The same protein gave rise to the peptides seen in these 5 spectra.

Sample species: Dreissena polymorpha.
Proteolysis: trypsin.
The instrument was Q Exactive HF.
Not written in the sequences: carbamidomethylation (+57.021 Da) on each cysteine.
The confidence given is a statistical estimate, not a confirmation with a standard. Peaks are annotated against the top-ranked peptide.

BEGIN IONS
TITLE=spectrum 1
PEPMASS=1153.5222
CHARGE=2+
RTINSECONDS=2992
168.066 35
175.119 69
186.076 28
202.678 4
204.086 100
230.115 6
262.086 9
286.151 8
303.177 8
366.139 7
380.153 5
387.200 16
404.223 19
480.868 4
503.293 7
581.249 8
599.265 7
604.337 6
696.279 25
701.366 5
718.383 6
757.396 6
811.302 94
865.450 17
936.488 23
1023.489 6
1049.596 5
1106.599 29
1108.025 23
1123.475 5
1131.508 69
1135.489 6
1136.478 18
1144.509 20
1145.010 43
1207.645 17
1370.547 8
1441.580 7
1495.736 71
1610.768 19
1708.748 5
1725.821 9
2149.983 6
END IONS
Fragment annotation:
  175.12 y1 +R
  303.18 y2 +Q
  404.22 y3 +T
  503.29 y4 +V
  604.34 y5 +T
  718.38 y6 +N
  865.45 y7 +F
  936.49 y8 +A
  1106.60 y10 +GL
  1207.65 y11 +T
  1495.74 y13 +CQ
  1610.77 y14 +D
  262.09 b2 +TC
  581.25 b4 +YR
  696.28 b5 +D
  811.30 b6 +D
  1370.55 b11
  1441.58 b12 +A
  286.15 y2-NH3
  387.20 y3-NH3
  1708.75 y15-NH3
  1144.51 parent-H2O++
  1145.01 parent-NH3++
  230.12 int(QT)
Likeliest peptide: TCYRDDCQTGLAFNTVTQR
Match probability: 99%

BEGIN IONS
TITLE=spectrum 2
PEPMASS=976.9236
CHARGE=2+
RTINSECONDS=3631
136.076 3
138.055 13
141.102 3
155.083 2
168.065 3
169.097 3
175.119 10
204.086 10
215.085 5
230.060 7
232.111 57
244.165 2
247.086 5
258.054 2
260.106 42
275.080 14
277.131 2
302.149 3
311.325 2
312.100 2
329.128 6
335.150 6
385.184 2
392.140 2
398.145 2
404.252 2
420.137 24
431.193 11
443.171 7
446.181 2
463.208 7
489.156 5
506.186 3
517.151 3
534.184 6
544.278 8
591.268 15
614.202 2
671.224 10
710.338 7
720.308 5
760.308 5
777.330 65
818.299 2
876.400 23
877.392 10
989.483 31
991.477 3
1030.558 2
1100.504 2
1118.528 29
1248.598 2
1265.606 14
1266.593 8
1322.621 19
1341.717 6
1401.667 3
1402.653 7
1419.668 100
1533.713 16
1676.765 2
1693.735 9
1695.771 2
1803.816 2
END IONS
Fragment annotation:
  175.12 y1 +R
  335.15 y2 +C
  463.21 y3 +Q
  591.27 y4 +Q
  720.31 y5 +E
  777.33 y6 +G
  876.40 y7 +V
  989.48 y8 +L
  1118.53 y9 +E
  1265.61 y10 +F
  1322.62 y11 +G
  1419.67 y12 +P
  710.34 y12++
  1533.71 y13 +N
  1693.74 y14 +C
  260.11 b2 +CV
  420.14 b3 +C
  534.18 b4 +N
  446.18 y3-NH3
  760.31 y6-NH3
  1401.67 y12-H2O
  1402.65 y12-NH3
  517.15 b4-NH3
  614.20 b5-NH3
  671.22 b6-NH3
  818.30 b7-NH3
  232.11 a2
  392.14 a3
  506.19 a4
  155.08 int(PG)
  247.09 int(CN-CO)
  275.08 int(CN)
  302.15 int(PGF)
  431.19 int(PGFE)
  544.28 int(PGFEL)
Likeliest peptide: CVCNPGFELVGEQQCR
Match probability: 99%

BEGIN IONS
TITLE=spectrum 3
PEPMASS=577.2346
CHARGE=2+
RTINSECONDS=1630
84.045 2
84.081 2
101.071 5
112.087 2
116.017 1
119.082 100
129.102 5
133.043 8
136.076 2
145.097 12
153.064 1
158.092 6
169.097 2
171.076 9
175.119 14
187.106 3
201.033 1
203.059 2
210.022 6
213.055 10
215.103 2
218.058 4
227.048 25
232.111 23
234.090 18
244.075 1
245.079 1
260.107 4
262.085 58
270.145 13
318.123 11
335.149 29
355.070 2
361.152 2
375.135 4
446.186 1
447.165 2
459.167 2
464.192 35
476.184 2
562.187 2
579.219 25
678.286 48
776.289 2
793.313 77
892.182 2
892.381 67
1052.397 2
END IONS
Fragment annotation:
  175.12 y1 +R
  335.15 y2 +C
  464.19 y3 +E
  579.22 y4 +D
  678.29 y5 +V
  793.31 y6 +D
  892.38 y7 +V
  262.09 b2 +TC
  361.15 b3 +V
  476.18 b4 +D
  158.09 y1-NH3
  318.12 y2-NH3
  446.19 y3-H2O
  447.17 y3-NH3
  562.19 y4-NH3
  776.29 y6-NH3
  244.08 b2-H2O
  234.09 a2
  187.11 int(VD-CO)
  215.10 int(VD)
  232.11 int(CV-CO)
  260.11 int(CV)
  375.14 int(CVD)
  84.05 Imm-E-H2O
  112.09 Imm-R-NH3
  133.04 Imm-C(cam)
Likeliest peptide: TCVDVDECR
Match probability: 99%

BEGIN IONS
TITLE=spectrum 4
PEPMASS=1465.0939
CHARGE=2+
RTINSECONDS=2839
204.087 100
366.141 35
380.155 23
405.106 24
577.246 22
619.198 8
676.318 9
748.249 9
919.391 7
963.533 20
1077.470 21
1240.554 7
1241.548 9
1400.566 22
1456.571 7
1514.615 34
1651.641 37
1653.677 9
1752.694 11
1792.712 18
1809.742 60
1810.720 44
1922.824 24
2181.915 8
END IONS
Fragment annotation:
  577.25 y4
  676.32 y5 +V
  919.39 y7 +NE
  1077.47 y9 +GT
  1240.55 y10 +Y
  1400.57 y11 +C
  1514.62 y12 +N
  1651.64 y13 +H
  1752.69 y14 +T
  1809.74 y15 +G
  1922.82 y16 +I
  2181.92 y18 +CV
  405.11 b3 +CED
  619.20 b5 +VD
  748.25 b6 +E
  1792.71 y15-NH3
  1456.57 parent-NH3++
  1241.55 y10 isotope
Likeliest peptide: CEDVDECVIGTHNCYGTNEVCQNR
Match probability: 90%

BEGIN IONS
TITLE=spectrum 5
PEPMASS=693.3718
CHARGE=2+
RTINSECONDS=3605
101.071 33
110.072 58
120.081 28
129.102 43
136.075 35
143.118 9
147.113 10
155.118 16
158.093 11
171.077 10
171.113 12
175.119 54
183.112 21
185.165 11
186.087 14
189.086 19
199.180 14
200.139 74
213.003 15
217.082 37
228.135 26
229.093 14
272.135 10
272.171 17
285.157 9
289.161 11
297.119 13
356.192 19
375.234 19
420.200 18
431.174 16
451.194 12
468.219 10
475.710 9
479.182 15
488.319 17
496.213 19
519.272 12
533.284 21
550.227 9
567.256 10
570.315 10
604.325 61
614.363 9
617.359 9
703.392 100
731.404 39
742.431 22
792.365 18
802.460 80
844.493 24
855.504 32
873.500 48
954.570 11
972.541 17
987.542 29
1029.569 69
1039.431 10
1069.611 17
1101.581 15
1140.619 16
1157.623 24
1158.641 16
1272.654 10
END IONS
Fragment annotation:
  175.12 y1 +R
  289.16 y2 +N
  420.20 y3 +M
  533.28 y4 +L
  604.33 y5 +A
  703.39 y6 +V
  802.46 y7 +V
  873.50 y8 +A
  987.54 y9 +N
  1101.58 y10 +N
  1272.65 y12 +GN
  171.11 b2 +IG
  285.16 b3 +N
  158.09 y1-NH3
  272.14 y2-NH3
  496.21 b5-NH3
  567.26 b6-NH3
  143.12 a2
Likeliest peptide: IGNNNAVVALMNR
Match probability: 99%

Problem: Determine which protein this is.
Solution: EGF-like domain-containing protein (DPMN_004896, A0A9D4MSG1).

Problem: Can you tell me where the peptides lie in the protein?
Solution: TCYRDDCQTGLAFNTVTQR (210-228), CEDVDECVIGTHNCYGTNEVCQNR (229-252), CVCNPGFELVGEQQCR (496-511), TCVDVDECR (549-557), IGNNNAVVALMNR (727-739).

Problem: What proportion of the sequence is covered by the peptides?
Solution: Coverage 9% (81/903 residues).